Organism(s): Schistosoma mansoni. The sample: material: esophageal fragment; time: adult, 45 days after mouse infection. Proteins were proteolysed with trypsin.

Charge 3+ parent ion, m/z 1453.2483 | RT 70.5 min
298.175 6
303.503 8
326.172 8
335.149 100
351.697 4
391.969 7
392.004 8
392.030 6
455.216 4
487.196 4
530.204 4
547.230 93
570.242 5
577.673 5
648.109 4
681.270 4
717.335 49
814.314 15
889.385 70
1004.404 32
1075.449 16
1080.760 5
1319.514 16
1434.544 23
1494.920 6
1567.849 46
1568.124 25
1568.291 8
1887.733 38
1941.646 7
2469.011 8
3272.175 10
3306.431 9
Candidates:
- TQDSDWDGLLNHVDEDDDNDGIPDIEDEDAN[Deamidated]GDGIPDC[Carbamidomethyl]R (60%)
Peak assignments:
326.172 → internal IPD
335.149 → y2
455.216 → internal PDIE
530.204 → y4-NH3
547.230 → y4
570.242 → internal PDIED
717.335 → y6
889.385 → y8
1004.404 → y9
1075.449 → y10
1319.514 → y12
1434.544 → y13